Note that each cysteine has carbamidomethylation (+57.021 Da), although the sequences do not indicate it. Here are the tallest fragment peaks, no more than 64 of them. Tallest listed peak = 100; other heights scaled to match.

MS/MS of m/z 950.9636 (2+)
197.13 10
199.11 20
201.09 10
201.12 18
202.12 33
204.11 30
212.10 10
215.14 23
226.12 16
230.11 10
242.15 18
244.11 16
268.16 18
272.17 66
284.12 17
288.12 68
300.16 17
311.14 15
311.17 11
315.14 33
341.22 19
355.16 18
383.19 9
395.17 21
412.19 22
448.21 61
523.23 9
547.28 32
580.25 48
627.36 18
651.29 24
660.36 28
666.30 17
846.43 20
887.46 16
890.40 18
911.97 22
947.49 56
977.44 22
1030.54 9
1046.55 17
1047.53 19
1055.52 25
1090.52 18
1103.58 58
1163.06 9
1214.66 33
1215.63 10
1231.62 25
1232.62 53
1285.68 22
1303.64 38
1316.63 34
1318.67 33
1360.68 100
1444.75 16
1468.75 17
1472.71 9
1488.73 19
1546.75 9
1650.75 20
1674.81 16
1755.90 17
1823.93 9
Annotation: y4+ at 448.21 | y5+ +V at 547.28 | y6+ +L at 660.36 | y7+ +W at 846.43 | y8+ +T at 947.49 | y9+ +V at 1046.55 | y10+ +G at 1103.58 | y11+ +E at 1232.62 | y12+ +A at 1303.64 | y13+ +G at 1360.68 | y14+ +Q at 1488.73 | y15+ +W at 1674.81 | b3-H2O+ at 395.17 | b4-H2O+ at 523.23 | b5-H2O+ at 580.25 | b6-H2O+ at 651.29 | a2+ at 199.11 | internal-PWQ at 412.19
Peptide: EPWQGAEGVTWLVGTDR
Estimated confidence: 99%
Molecular formula: C85H125N23O27
Error: +0.6 ppm
Bond coverage: 12 of 16
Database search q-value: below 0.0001
Measured neutral mass: 1899.913 Da
Residues whose order the peaks leave open: E1-P2, G14-R17

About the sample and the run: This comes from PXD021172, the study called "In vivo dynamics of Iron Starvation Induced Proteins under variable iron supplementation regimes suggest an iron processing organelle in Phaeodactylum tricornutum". The sample derives from Phaeodactylum tricornutum. Experimental condition: material: cells. Protein cleavage by trypsin. MS used: Q Exactive Plus.